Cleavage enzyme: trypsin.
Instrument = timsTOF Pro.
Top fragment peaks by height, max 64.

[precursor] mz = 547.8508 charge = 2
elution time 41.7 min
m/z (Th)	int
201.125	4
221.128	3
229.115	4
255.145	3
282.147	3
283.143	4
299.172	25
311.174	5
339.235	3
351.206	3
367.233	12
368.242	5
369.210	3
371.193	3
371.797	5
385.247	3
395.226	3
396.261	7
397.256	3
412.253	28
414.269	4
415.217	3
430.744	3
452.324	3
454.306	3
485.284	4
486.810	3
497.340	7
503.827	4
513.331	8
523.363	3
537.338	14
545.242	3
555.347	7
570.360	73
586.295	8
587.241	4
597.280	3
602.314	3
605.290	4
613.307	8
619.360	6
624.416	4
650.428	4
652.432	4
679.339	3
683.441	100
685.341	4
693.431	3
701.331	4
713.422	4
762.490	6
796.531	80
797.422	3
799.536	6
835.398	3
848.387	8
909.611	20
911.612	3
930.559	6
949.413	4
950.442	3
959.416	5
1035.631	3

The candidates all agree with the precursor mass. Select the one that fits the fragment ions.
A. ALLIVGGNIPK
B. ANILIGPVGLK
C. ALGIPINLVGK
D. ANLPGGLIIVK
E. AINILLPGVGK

It is B, ANILIGPVGLK. Compare the matched b and y ions: 1 for A, 7 for B, 0 for C, 3 for D and 5 for E.

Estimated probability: 98%
Fragment matches: b3-NH3 = 282.15, b3 = 299.17, int(IGPV) = 367.23, b4-NH3 = 395.23, b4 = 412.25, y10-NH3^2 = 503.83, y5 = 513.33, y6 = 570.36, y7 = 683.44, y8 = 796.53, y9 = 909.61, b10-H2O = 930.56